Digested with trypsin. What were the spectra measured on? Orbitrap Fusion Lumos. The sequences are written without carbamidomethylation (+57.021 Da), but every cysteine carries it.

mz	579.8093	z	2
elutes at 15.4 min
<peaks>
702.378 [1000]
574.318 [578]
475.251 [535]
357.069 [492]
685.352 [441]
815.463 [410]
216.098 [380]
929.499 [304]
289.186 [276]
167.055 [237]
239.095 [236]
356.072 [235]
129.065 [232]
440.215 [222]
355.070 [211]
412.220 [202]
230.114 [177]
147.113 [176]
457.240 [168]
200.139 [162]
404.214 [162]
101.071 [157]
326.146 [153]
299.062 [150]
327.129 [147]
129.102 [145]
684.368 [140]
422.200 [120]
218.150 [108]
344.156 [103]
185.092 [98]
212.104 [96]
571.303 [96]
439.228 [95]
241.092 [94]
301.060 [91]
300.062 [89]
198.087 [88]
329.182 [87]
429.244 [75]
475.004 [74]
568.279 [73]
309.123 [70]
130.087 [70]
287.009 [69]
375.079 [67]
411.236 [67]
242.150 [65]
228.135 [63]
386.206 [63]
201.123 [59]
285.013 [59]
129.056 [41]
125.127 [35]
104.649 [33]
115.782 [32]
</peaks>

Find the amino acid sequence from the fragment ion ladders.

Given a precursor m/z of 579.8093 and a charge of 2+, the neutral mass equals 1157.604 Da.

y ions, from the C-terminus, starting at water plus a proton (19.018):
y1 147.113: +128.095 = K
y2 218.150: +71.037 = A
y3 289.186: +71.036 = A
y4 404.214: +115.028 = D
y5 475.251: +71.037 = A
y6 574.318: +99.067 = V
y7 702.378: +128.060 = Q
y8 815.463: +113.085 = L/I
y9 929.499: +114.036 = N
MH+ minus the last y ion: 229.11 = a mass that would fit Q + T

The b ladder begins at 1.007 (a proton) and is read from the N-terminus:
b? 129.065: +128.058 = a mass that would fit Q, or A + G
b? 230.114: +101.049 = T
b? 344.156: +114.042 = N
b? 457.240: +113.084 = L/I
b? 684.368: +227.128 = a mass that would fit A + R, or L/I + N, or Q + V

The steps fix <128.058>TNLQVADAAK, where a mass stands for residues that they leave open. L stands for leucine or isoleucine, which have the same mass.

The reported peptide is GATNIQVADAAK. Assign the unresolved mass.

GA weighs 128.059, for the gap of 128.058.
Its calculated mass is 1157.604 Da, and the precursor gives 1157.604.

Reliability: 99%
Annotated peaks:
a2: 101.071
b2: 129.065
y1-H2O: 129.102
y1-NH3: 130.087
y1: 147.113
internal TN-H2O: 198.087
y2-H2O: 200.139
y2-NH3: 201.123
b3-H2O: 212.104
internal TN: 216.098
y2: 218.150
internal NI: 228.135
b3: 230.114
internal IQ: 242.150
y3: 289.186
b4-H2O: 326.146
b4-NH3: 327.129
internal TNI: 329.182
b4: 344.156
y4-H2O: 386.206
y4: 404.214
a5: 429.244
b5-H2O: 439.228
b5-NH3: 440.215
b5: 457.240
y5: 475.251
y6: 574.318
b7: 684.368
y7-NH3: 685.352
y7: 702.378
y8: 815.463
y9: 929.499